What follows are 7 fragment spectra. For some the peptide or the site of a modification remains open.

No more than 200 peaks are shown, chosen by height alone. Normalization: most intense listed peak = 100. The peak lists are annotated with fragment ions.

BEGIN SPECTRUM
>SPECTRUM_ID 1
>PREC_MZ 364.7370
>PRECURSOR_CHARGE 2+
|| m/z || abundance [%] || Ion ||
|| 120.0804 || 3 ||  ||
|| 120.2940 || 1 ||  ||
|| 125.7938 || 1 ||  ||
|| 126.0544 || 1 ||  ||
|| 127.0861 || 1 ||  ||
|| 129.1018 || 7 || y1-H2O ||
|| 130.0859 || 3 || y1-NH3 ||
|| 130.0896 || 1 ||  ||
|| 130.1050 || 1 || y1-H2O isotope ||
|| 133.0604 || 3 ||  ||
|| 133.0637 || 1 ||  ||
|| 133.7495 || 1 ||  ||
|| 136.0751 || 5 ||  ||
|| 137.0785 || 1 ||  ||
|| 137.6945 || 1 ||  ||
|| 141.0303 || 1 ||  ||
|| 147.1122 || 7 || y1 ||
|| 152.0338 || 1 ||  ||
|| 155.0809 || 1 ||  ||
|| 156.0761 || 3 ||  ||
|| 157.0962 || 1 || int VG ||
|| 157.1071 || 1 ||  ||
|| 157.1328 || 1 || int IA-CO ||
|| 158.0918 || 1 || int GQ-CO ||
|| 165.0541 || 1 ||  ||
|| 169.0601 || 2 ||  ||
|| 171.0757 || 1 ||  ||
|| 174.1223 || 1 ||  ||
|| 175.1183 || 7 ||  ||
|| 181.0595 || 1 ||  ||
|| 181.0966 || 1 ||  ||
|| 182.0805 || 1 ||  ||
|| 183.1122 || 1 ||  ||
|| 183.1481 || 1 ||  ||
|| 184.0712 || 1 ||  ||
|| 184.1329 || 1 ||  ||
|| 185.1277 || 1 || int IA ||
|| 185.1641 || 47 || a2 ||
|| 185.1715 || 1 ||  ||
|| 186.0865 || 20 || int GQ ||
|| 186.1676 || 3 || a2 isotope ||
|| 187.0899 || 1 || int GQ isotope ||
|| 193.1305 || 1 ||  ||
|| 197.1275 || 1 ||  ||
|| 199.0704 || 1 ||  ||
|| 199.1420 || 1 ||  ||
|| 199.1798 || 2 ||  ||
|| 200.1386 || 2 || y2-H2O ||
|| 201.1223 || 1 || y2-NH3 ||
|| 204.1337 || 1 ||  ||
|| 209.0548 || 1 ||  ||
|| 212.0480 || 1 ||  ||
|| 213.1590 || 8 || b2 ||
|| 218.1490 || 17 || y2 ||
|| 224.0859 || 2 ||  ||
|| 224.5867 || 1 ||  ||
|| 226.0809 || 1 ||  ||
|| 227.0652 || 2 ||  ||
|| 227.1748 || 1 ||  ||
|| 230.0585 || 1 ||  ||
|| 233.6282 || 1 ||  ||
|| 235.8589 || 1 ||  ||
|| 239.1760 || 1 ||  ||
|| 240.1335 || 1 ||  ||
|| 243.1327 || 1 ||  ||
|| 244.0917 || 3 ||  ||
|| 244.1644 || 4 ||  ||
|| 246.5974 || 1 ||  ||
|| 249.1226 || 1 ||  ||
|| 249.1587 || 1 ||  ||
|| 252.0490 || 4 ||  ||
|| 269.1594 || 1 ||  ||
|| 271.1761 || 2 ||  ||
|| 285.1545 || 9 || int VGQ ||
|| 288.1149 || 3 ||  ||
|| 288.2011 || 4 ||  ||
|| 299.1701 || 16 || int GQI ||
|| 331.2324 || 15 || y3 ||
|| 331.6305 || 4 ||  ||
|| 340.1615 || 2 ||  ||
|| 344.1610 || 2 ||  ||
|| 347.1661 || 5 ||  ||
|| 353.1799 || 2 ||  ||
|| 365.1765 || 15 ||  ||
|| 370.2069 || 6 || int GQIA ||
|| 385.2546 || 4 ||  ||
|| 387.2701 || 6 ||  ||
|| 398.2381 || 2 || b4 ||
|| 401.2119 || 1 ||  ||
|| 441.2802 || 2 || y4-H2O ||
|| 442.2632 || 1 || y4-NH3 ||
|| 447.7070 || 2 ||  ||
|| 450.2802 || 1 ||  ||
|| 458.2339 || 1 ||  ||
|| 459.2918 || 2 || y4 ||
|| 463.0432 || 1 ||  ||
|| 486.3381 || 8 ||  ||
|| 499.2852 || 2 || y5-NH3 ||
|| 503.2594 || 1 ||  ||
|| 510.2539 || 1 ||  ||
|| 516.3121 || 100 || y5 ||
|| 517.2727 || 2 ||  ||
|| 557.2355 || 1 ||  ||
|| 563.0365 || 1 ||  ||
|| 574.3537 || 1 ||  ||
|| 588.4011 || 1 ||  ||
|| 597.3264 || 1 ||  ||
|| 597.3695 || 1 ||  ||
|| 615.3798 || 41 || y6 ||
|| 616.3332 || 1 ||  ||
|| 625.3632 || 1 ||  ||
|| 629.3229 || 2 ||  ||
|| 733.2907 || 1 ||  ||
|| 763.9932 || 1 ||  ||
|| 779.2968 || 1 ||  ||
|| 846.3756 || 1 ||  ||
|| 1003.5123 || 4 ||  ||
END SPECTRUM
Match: LVGQIAK (confidence 95%)
Monoisotopic mass: 727.4592 Da
Intensity explained: 70%
Order not fixed by the main ion series: none

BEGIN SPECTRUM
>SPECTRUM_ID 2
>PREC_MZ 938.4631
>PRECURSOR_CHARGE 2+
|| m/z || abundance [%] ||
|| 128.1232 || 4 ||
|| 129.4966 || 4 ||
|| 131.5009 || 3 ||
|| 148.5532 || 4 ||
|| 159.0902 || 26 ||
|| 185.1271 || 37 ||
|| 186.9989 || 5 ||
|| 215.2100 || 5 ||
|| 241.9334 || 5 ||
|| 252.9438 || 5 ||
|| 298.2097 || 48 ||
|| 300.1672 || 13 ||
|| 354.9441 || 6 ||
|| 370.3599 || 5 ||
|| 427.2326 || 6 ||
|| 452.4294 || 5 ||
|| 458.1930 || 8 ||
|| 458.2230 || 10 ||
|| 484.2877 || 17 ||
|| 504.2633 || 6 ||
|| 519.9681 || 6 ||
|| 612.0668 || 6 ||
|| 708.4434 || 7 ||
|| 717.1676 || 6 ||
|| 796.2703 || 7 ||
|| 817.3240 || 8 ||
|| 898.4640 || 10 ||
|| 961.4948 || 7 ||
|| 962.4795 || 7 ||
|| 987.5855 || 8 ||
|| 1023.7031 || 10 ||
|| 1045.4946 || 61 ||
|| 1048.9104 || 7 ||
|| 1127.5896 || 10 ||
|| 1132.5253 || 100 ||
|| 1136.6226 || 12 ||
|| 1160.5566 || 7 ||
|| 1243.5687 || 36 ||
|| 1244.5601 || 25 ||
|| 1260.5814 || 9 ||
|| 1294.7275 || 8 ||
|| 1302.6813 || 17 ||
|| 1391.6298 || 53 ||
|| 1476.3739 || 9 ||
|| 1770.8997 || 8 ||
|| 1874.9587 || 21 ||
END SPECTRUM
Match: no reliable match

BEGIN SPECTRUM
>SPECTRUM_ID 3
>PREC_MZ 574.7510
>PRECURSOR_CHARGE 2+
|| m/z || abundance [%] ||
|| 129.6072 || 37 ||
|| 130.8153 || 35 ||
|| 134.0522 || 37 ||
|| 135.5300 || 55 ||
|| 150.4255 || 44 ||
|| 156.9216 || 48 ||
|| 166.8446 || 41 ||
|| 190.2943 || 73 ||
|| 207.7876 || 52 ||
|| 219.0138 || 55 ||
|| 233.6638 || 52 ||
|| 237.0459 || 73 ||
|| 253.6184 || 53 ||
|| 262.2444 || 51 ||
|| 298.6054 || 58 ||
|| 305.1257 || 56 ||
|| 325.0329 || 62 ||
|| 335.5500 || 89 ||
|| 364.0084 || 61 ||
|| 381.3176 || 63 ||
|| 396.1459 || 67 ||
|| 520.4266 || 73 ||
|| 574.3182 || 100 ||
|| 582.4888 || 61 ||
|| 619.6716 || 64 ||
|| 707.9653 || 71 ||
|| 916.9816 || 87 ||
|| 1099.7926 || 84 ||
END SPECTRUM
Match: not identified

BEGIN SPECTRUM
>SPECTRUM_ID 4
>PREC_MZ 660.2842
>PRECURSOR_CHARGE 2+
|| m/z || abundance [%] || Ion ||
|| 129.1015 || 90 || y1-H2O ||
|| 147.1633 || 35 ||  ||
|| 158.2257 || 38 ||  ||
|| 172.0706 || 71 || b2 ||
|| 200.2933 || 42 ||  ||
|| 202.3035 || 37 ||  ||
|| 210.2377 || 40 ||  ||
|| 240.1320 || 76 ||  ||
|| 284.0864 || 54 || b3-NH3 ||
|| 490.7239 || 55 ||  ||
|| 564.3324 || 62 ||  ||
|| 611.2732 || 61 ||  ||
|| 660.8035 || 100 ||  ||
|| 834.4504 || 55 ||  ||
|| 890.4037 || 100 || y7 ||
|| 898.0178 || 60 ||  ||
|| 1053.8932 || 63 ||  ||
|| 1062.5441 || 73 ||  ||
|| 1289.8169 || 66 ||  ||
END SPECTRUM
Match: NGEEIEENEEK (confidence 60%); something else (confidence 40%)

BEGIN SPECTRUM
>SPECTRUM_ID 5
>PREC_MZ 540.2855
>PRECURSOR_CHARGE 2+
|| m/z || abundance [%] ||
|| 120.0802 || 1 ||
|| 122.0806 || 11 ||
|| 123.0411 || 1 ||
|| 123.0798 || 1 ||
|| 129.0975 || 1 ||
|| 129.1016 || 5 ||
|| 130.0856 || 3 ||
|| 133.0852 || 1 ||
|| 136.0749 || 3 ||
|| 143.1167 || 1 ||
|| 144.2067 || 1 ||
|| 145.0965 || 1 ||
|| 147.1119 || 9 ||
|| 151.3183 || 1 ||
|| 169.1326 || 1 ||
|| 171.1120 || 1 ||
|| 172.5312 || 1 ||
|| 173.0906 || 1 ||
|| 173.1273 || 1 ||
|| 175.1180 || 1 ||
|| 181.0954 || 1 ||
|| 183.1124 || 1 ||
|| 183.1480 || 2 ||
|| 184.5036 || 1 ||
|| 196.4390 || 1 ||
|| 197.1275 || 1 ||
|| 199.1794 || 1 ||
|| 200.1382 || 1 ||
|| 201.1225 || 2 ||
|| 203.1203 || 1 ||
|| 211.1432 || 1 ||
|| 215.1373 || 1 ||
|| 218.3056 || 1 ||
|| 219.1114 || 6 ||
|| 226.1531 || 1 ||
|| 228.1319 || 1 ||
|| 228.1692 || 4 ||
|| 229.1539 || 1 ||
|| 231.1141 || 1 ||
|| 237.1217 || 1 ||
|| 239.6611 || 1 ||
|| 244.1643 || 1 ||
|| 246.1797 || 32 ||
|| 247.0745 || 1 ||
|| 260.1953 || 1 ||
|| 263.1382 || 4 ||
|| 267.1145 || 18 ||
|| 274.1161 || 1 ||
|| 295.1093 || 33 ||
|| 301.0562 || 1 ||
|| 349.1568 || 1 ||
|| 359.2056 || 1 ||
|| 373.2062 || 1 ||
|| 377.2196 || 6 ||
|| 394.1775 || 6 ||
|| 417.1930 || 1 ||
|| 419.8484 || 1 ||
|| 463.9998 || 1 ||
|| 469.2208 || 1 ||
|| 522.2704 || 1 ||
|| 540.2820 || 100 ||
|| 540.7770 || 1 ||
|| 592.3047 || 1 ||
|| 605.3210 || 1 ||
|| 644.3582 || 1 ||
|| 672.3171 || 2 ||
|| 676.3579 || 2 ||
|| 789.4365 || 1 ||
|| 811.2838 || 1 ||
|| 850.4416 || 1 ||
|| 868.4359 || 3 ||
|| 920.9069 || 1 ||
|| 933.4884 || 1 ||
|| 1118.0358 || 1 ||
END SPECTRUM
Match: unknown

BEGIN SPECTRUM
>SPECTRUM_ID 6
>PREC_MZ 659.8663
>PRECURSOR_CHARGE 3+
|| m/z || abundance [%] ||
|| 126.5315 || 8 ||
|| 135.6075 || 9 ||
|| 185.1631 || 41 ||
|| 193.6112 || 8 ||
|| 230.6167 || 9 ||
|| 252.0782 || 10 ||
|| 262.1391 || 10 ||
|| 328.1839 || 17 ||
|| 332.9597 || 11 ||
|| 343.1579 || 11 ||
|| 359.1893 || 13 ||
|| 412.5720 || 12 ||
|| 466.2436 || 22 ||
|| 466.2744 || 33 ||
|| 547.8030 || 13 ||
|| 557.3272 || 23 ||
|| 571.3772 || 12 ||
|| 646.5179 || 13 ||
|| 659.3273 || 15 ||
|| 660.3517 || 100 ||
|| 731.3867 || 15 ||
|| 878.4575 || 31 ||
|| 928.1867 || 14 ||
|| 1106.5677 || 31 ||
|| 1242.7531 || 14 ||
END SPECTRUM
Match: no reliable match

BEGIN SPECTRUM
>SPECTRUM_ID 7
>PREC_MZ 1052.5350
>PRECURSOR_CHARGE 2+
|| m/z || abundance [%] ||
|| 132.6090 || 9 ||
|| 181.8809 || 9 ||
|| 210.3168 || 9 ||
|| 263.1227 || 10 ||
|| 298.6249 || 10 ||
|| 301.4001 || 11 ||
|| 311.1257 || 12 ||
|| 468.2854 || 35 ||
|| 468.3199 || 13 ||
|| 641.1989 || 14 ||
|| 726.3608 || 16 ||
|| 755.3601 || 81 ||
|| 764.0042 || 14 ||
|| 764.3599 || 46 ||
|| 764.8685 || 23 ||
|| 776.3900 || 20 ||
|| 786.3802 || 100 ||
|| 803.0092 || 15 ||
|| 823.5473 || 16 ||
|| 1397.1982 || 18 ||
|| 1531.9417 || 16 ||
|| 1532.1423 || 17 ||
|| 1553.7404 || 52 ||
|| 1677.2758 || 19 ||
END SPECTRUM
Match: unidentified

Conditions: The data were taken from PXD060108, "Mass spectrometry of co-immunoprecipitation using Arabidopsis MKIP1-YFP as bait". The sample under study is from Arabidopsis thaliana. Co-immunoprecipitation with anti-YFP beads coupled to shotgun proteomics was used to identify proteins bound to the plastid protein MKIP1 in Arabidopsis lines expressing MKIP1-YFP, with untransformed wild-type (Col-0) plants as controls. Three independent experiments with multiple replicate plants were analysed separately. Proteolysis: trypsin. Instrument = Q Exactive. Fragment peaks have been charge-reduced to 1+ wherever their charge could be determined.